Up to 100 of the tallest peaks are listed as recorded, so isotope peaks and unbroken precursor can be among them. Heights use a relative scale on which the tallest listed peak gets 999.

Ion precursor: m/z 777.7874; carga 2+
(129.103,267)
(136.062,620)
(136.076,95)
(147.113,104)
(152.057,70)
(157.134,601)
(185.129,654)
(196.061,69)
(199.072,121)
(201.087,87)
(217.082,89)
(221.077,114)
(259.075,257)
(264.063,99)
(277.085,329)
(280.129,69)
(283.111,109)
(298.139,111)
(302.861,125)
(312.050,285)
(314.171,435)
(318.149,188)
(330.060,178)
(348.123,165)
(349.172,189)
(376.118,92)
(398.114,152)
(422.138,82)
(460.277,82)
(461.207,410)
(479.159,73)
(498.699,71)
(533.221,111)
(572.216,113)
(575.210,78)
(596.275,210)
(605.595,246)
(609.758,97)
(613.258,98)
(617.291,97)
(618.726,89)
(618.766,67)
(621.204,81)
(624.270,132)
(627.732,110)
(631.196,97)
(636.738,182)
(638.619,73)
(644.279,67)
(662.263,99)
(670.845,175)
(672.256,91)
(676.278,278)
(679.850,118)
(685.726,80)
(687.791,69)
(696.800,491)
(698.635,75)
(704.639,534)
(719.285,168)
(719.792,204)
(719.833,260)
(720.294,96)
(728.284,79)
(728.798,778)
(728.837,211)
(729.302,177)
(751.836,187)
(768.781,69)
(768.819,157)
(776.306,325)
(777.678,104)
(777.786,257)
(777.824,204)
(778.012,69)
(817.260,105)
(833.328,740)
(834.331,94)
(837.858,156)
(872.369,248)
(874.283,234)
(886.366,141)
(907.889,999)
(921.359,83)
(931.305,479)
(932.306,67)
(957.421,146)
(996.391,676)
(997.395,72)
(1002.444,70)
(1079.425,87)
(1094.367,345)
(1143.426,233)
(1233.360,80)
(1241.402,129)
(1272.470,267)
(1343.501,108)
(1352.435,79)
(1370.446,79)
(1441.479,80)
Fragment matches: imm Y = 136.076; a2 = 157.134; b2 = 185.129; int(AE) = 201.087; y2 = 221.077; int(EM(ox)-H2O) = 259.075; int(EM(ox)) = 277.085; b3 = 314.171; int(AEM(ox)) = 348.123; y3 = 349.172; b4 = 461.207; y10-H3PO4++ = 498.699; y5-H3PO4 = 533.221; y11-H3PO4++ = 572.216; a5 = 596.275; b6-CH4SO = 617.291; b12-H3PO4++ = 618.766; y11++ = 621.204; b5 = 624.270; y5 = 631.196; y12-H3PO4++ = 636.738; y6-H3PO4 = 662.263; y13-H3PO4++ = 672.256; b13-H3PO4++ = 676.278; y12++ = 685.726; y7-H3PO4 = 719.285; y7-H3PO4 isotope = 720.294; precursor-H3PO4++ = 728.798; precursor-H3PO4++ isotope = 729.302; precursor-H2O++ = 768.781; precursor++ = 777.786; y7 = 817.260; y9-H3PO4 = 833.328; y9-H3PO4 isotope = 834.331; y8 = 874.283; y9 = 931.305; y9 isotope = 932.306; y10-H3PO4 = 996.391; y10-H3PO4 isotope = 997.395; y10 = 1094.367; y11-H3PO4 = 1143.426; y11 = 1241.402; y12-H3PO4 = 1272.470; y13-H3PO4 = 1343.501; y12-H2O = 1352.435; y12 = 1370.446; y13 = 1441.479
Possible sequences:
#1 LAEM(ox)YGGGES(ph)DKDS, 99%
Modifications: oxidation on M4 and phosphorylation on S10 | Theoretical neutral mass: 1553.5593 Da | Error: +0.6 ppm | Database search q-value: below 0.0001 | From protein: Cadherin-10 (CDH10, Q9Y6N8) | Position in protein: 775-788 | Species: Homo sapiens | Precursor neutral mass: 1553.560 Da

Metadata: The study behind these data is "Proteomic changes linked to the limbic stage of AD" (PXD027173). The material is from Homo sapiens. Sample conditions: material: brain tissue, entorhinal cortex; clinical group: Alzheimer's disease (Braak stage III-IV); extract: Fe(III)-IMAC phosphopeptide enrichment. enzyme=trypsin. Spectra from Q Exactive HF, fragmentation method HCD.